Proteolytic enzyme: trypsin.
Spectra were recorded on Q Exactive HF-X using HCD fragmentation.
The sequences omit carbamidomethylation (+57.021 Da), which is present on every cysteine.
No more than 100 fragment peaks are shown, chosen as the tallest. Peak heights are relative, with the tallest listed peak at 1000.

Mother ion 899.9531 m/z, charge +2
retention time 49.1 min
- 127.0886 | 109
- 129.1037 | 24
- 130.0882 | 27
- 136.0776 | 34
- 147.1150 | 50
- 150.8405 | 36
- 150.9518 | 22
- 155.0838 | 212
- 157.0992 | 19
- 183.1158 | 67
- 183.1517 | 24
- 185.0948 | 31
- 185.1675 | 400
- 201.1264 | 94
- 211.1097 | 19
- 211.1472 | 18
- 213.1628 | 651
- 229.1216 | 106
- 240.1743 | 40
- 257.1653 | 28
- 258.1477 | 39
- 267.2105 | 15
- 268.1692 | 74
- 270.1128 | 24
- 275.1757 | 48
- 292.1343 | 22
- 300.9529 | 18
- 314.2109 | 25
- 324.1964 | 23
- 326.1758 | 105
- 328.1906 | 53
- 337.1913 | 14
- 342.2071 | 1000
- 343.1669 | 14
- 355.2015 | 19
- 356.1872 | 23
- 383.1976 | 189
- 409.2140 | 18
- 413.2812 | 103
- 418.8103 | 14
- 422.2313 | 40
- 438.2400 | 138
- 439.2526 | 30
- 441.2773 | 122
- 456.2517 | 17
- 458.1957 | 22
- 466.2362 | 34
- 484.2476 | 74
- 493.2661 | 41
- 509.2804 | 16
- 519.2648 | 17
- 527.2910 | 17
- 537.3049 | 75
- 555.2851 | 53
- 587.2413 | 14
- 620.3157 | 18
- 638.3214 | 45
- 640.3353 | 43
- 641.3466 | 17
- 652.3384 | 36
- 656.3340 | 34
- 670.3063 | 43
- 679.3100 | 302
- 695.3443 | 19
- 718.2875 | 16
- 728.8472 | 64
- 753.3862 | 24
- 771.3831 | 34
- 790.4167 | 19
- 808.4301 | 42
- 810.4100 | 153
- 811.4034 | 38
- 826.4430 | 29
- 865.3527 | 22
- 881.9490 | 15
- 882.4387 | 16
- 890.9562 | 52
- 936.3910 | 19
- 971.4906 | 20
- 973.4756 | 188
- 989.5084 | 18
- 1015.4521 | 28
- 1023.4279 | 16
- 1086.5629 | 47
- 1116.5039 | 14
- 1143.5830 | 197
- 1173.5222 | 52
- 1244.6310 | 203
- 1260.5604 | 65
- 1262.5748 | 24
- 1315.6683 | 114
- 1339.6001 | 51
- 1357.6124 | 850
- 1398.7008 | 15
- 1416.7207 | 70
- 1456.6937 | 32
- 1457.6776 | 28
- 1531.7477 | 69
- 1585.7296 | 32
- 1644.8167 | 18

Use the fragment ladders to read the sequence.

For the precursor at m/z 899.9531 in charge state 2+, the neutral mass is 1797.892 Da.

Stepping through the y ions from the C-terminus, beginning from water plus a proton (19.018):
y1 147.1150: +128.0972 = K
y2 275.1757: +128.0607 = Q
y3 438.2400: +163.0643 = Y
y4 537.3049: +99.0649 = V
y5 652.3384: +115.0335 = D
y6 753.3862: +101.0478 = T
y7 810.4100: +57.0238 = G
y8 973.4756: +163.0656 = Y
y9 1086.5629: +113.0873 = L/I
y10 1143.5830: +57.0201 = G
y11 1244.6310: +101.0480 = T
y12 1315.6683: +71.0373 = A
y13 1416.7207: +101.0524 = T
y14 1531.7477: +115.0270 = D
Mass difference, last y ion to MH+: 267.15 = residues not identified by this step

b ions in order from the N-terminus, measured from a proton (1.007):
b2 155.0838: +154.0765 = a gap (could be G + P, in either order)
b3 268.1692: +113.0854 = L/I
b4 383.1976: +115.0284 = D
b5 484.2476: +101.0500 = T
b6 555.2851: +71.0375 = A
b7 656.3340: +101.0489 = T
b9 826.4430: +170.1090 = a gap (could be A + V, or G + L/I, in either order)
b10 989.5084: +163.0654 = Y

From these steps alone: [154.0765 Da]LDTATGLYGTDVYQK. Read L as L or I.

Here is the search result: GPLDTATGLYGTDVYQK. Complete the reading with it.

The gap of 154.0765 is GP, calculated 154.074.
Peptide mass: 1797.878 Da (calculated).

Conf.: high
Fragment assignments: 155.08 is b2, 1244.63 is y11, 1143.58 is y10, 383.20 is b4, 973.48 is y8, 810.41 is y7, 438.24 is y3, 1315.67 is y12, 127.09 is a2, 326.18 is internal PLD, 537.30 is y4, 268.17 is b3, 484.25 is b5, 1416.72 is y13, 1531.75 is y14, 555.29 is b6, 890.96 is precursor-H2O++, 147.12 is y1, 275.18 is y2, 1086.56 is y9, 638.32 is b7-H2O, 808.43 is b9-H2O, 240.17 is a3, 258.15 is y2-NH3, 652.34 is y5, 466.24 is b5-H2O, 136.08 is imm Y, 656.33 is b7, 826.44 is b9, 257.17 is y2-H2O, 130.09 is y1-NH3, 753.39 is y6, 129.10 is y1-H2O, 971.49 is b10-H2O, 355.20 is a4, 695.34 is b8-H2O, 989.51 is b10, 527.29 is a6, 456.25 is a5, 1398.70 is y13-H2O
Probable co-eluting peptide: LVEVPSGTDEMFASSTK [z=2] - 213.16 is b2, 342.21 is b3, 422.23 is y4, 441.28 is b4, 493.27 is y5, 640.34 is y6, 771.38 is y7, 1015.45 is y9, 1116.50 is y10, 1173.52 is y11, 1260.56 is y12, 1357.61 is y13, 1585.73 is y15